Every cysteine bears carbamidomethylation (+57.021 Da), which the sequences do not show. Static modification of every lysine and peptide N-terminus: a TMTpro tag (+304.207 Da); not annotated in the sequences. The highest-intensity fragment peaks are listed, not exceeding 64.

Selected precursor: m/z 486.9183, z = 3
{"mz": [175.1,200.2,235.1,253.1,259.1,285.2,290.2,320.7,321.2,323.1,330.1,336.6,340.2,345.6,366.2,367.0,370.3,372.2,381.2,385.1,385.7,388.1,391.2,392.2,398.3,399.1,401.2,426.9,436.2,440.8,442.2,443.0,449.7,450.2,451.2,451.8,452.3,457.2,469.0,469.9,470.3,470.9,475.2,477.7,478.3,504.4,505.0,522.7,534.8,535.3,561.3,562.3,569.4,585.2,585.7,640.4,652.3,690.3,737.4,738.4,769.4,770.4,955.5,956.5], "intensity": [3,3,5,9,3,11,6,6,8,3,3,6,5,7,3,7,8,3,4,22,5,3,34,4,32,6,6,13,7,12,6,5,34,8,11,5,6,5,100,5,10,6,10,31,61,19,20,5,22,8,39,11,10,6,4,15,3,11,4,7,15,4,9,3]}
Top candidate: TYAEEGITDR [99%]
Modified residues: only the fixed ones; Chemical formula: C56[13C]7H100N14[15N]2O23; Error: +0.5 ppm; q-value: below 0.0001; Protein match: Glutamate-1-semialdehyde aminotransferase (KY5_0147c, A0A291Q0Z0); Position in protein: 323-332; Species: Streptomyces formicae; Precursor neutral mass: 1457.733 Da; Order not fixed by the main ion series: T1-Y2
Annotation: b6++ at 478.3, y5+ at 561.3, y3+ at 391.2, b5++ at 449.7, b7++ at 534.8, y4+ at 504.4, b3+ at 640.4, b4+ at 769.4, b5-H2O++ at 440.8, y5+ isotope at 562.3, b2++ at 285.2, y6+ at 690.3, b2+ at 569.4, y4++ at 253.1, b6+ at 955.5, y2+ at 290.2, y3+ isotope at 392.2, b4+ isotope at 770.4, b6+ isotope at 956.5, y1+ at 175.1

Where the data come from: The origin of the sample is Streptomyces formicae. The sample: material: whole-cell biomass; medium: SFM agar; time: 5 days growth. Peptides were generated by digestion with trypsin. Spectra were recorded on Orbitrap Eclipse using CID fragmentation. The fragment scans are low resolution (about ±0.5 m/z).